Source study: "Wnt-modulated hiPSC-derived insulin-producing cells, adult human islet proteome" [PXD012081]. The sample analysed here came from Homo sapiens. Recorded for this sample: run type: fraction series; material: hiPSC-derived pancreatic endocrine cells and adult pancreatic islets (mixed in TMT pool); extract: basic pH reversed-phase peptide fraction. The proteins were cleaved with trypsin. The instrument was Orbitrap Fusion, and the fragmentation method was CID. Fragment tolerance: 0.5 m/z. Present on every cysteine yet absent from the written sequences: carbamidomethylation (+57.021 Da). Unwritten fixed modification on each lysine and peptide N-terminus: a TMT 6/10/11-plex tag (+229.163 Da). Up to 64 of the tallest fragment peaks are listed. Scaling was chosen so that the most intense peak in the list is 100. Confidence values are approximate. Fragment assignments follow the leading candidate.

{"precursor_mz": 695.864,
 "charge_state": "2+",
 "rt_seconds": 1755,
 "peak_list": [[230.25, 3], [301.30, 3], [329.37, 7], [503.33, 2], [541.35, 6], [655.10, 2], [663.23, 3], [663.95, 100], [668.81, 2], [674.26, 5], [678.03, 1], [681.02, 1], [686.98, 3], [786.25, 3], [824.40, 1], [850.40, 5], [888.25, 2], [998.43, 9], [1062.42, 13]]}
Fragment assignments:
503.33	y_4
850.40	y_7
1062.42	y_9
329.37	b_1
541.35	b_3
301.30	a_1
686.98	p-H2O^2
Likeliest peptide: VPDM(+15.99)AEIQSR
Match confidence: strong, 90%
Elemental formula: C55[13C]4H100N15[15N]O20S | Calculated monoisotopic mass: 1389.7125 Da | Explained intensity: 23% | Backbone bonds with an ion: 3 of 9 | Protein: Patatin-like phospholipase domain-containing protein 6 (PNPLA6, Q8IY17) | Residues: 1193-1202 | Taxon: Homo sapiens | Observed mass: 1389.713 Da | Stretches of unproven order: P2-D3, M4-E6, I7-R10